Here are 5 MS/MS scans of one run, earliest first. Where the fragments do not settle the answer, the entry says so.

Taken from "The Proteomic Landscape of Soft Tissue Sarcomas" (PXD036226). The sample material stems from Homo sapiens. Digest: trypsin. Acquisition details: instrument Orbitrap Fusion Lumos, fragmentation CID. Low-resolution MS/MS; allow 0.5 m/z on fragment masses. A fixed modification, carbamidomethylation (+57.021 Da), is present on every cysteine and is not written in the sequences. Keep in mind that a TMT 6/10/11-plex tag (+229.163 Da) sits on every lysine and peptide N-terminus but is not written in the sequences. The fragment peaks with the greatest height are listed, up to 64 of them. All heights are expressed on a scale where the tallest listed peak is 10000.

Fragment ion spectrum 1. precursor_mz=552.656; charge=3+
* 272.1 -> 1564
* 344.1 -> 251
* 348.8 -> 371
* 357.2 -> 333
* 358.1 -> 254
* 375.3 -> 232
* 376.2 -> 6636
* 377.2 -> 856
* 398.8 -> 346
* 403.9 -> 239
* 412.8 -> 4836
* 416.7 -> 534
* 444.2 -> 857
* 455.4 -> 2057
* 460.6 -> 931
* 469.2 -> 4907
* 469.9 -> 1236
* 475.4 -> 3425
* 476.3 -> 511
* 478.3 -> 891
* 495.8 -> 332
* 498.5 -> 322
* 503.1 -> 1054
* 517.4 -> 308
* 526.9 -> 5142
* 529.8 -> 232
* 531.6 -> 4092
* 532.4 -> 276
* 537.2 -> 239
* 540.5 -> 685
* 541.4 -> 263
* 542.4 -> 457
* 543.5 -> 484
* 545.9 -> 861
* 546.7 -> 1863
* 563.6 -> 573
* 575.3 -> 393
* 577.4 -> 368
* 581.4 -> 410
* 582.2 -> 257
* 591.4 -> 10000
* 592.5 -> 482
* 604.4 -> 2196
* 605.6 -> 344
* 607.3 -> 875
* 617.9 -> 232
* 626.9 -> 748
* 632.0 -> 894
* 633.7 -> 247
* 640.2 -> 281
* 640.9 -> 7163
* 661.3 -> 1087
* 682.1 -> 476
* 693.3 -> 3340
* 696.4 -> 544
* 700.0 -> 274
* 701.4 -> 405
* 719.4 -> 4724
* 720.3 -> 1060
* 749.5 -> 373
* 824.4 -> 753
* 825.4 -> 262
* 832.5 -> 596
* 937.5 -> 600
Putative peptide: HTLN[Deamidated]QIDEVK
Certainty: 95%
Close rivals: none in contention
Elemental formula: C67[13C]8H124N16[15N]2O23
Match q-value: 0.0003
Assignments: y1 376.2, y2 475.4, y3 604.4, y4 719.4, y5 832.5, b3 581.4, b4 696.4, b5 824.4, b5²⁺ 412.8, b6 937.5, b6²⁺ 469.2, b7²⁺ 526.9, b8²⁺ 591.4, b9²⁺ 640.9, y4-H2O 701.4, b9-H2O²⁺ 632.0, b6-H2O²⁺ or b6-NH3²⁺ 460.6, parent-H2O³⁺ 546.7, y1 13C 377.2, y2 13C 476.3, y3 13C 605.6, y4 13C 720.3, b5 13C 825.4

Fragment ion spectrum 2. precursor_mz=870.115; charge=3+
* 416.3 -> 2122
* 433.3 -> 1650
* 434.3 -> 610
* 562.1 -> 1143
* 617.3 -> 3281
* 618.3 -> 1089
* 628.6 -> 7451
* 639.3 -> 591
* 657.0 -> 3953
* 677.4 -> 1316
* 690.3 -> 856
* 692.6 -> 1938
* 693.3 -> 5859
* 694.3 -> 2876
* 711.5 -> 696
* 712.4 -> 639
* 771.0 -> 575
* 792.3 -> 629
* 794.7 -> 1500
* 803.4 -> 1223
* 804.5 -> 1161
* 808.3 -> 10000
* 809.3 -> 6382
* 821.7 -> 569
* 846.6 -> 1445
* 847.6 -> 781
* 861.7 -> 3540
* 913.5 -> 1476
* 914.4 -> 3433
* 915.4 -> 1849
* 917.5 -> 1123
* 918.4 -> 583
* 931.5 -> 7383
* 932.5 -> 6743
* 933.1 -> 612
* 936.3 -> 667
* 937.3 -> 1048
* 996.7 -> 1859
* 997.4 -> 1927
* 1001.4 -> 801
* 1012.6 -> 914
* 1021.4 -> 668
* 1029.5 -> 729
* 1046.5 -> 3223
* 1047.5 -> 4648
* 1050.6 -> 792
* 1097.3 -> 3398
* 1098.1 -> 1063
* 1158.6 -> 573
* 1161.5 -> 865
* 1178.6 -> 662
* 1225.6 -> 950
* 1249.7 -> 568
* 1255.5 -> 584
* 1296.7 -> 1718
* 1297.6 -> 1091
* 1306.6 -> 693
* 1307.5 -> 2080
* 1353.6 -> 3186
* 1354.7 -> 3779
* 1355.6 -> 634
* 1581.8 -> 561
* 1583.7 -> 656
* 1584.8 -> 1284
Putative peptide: GEP[Oxidation]GPP[Oxidation]GPAGFAGPP[Oxidation]GADGQP[Oxidation]GAK
Certainty: 30%
Close rivals: none in contention
Assignments: y4 617.3, y7 917.5, y10 1158.6, y11 1255.5, y11²⁺ 628.6, y12²⁺ 657.0, y13²⁺ 692.6, y15²⁺ 794.7, y22²⁺ 1097.3, y23²⁺ 1161.5, b2 416.3, b9 1021.4, b11 1225.6, b12 1296.7, b13 1353.6, b13²⁺ 677.4, b17²⁺ 846.6, b20²⁺ 996.7, a10 1050.6, y4 13C 618.3, y7 13C 918.4, b12 13C 1297.6

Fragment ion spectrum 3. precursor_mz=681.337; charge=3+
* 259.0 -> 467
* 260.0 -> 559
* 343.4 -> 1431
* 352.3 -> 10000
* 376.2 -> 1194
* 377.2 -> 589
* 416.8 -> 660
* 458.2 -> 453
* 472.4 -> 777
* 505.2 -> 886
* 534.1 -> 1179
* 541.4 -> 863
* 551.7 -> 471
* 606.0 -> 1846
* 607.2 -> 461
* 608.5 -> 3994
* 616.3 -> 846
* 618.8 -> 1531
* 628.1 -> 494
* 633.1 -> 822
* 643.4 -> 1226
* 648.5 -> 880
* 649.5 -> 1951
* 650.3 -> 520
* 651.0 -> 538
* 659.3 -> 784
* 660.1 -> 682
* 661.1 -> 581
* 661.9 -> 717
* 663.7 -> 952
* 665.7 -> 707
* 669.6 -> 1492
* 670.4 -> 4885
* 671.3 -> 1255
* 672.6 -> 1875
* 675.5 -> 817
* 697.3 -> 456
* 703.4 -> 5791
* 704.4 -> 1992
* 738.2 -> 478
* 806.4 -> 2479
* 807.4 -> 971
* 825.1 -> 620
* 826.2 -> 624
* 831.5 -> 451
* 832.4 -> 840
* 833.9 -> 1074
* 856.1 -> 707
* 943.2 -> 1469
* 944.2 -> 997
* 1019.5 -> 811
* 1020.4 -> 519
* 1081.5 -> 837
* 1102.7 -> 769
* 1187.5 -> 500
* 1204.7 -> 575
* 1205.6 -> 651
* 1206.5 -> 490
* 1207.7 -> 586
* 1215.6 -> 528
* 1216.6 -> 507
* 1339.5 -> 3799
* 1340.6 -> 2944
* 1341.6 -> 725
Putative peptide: DINAYN[Deamidated]CEEPTEK
Certainty: 98%
Close rivals: none in contention
Elemental formula: C81[13C]8H138N18[15N]2O32S
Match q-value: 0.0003
Assignments: y1 376.2, y2 505.2, y4 703.4, y4²⁺ 352.3, y5 832.4, y5²⁺ 416.8, y8²⁺ 618.8, b2 458.2, b4 643.4, b5 806.4, b7 1081.5, b7²⁺ 541.4, b8²⁺ 606.0, b9 1339.5, b9²⁺ 670.4, b12²⁺ 833.9, y6-H2O²⁺ 472.4, parent-H2O³⁺ 675.5, y4 13C 704.4, b5 13C 807.4, b9 13C 1340.6

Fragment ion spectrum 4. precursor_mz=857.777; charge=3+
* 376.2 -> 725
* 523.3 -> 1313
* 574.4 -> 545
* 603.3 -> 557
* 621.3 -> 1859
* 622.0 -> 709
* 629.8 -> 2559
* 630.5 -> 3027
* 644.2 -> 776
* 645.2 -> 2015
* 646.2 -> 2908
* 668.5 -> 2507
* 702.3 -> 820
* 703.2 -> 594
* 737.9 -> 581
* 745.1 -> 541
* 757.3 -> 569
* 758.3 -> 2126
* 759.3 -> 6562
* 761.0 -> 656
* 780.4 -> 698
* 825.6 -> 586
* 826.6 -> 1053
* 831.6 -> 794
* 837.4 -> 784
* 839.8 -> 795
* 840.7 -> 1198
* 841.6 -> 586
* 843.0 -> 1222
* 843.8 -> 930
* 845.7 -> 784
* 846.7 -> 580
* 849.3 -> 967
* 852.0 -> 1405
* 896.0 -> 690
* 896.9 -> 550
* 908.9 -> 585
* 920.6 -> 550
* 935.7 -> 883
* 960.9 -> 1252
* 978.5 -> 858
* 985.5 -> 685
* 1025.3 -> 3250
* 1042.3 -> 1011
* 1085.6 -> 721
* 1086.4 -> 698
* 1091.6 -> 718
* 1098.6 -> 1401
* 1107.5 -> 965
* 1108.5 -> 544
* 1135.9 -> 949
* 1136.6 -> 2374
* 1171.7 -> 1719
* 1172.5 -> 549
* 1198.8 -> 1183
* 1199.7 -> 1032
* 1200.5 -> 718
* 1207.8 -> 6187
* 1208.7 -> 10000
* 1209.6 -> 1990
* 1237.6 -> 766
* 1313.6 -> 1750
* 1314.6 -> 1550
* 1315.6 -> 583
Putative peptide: none found

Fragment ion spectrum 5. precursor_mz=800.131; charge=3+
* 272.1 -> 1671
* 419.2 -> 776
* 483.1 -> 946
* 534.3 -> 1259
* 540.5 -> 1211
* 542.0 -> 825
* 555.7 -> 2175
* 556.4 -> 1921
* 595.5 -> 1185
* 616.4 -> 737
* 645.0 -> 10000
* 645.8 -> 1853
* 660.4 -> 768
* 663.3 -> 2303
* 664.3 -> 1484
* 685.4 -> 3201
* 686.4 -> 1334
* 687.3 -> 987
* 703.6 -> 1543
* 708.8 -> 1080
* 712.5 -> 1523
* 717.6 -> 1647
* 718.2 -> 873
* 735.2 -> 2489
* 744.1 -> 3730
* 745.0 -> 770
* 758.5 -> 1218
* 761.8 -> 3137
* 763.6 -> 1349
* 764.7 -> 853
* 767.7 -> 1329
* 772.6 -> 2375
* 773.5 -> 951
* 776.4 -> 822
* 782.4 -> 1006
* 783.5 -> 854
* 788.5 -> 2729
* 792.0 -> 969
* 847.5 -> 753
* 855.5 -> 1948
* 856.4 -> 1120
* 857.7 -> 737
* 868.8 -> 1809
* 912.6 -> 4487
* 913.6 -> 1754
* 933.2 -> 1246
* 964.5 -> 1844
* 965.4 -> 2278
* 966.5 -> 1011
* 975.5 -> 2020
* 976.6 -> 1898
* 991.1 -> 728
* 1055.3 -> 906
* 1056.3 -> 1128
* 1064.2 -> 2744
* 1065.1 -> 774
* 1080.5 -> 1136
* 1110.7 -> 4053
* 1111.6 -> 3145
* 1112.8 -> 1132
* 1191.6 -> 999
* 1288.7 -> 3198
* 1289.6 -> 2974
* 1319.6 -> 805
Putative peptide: QLTLLGGPTPN[Deamidated]TGAALEFVLR
Certainty: 90%
Close rivals: none in contention
Elemental formula: C106[13C]4H181N26[15N]O32
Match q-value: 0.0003
Assignments: y4 534.3, y5 663.3, y6 776.4, y7 847.5, y9 975.5, y11 1191.6, y12 1288.7, y12²⁺ 645.0, y14²⁺ 744.1, y15²⁺ 772.6, y19²⁺ 964.5, b4 685.4, b6 855.5, b7 912.6, b9 1110.7, b12²⁺ 712.5, b16²⁺ 868.8, b17²⁺ 933.2, b19²⁺ 1056.3, y6-H2O 758.5, y15-H2O²⁺ 763.6, y16-H2O²⁺ 792.0, b10-H2O²⁺ 595.5, b12-H2O²⁺ 703.6, b14-H2O²⁺ 767.7, b4 13C 686.4, b6 13C 856.4, b7 13C 913.6, b9 13C 1111.6, y12 13C 1289.6